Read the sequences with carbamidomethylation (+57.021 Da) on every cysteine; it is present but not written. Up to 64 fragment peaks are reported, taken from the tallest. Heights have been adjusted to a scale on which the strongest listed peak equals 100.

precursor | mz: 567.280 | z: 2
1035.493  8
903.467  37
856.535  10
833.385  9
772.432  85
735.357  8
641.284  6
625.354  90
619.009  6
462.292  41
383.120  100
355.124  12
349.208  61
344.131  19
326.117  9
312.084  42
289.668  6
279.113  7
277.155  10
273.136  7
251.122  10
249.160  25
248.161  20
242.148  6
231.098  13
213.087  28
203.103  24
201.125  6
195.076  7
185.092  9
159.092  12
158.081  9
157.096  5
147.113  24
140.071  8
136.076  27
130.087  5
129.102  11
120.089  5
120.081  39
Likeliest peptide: ETMFYITTK
Chance of being right: 99%
Mods: none; Calculated mass: 1132.5474 Da; Share of listed intensity explained: 65%; Observed mass: 1132.545 Da
Annotated peaks: 120.08 [immonium F], 129.10 [y1-18], 130.09 [y1-17], 136.08 [immonium Y], 147.11 [y1], 203.10 [a2], 213.09 [b2-18], 231.10 [b2], 248.16 [y2], 249.16 [internal YI-28], 277.16 [internal YI], 344.13 [b3-18], 349.21 [y3], 462.29 [y4], 625.35 [y5], 772.43 [y6], 903.47 [y7]

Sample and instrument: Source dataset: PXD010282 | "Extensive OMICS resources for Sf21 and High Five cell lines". Species listed for the study: Spodoptera frugiperda and Trichoplusia ni. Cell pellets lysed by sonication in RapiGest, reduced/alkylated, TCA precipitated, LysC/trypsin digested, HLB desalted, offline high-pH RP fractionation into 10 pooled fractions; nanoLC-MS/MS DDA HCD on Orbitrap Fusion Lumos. The sample: strain: High Five; material: cells; extract: tryptic peptides, high pH reversed-phase prefractionated; method: MaxQuant Andromeda peak list, HCD FTMS. The proteins underwent trypsin digestion. The peak lists were processed by MaxQuant, which moves fragments of known charge to their 1+ m/z.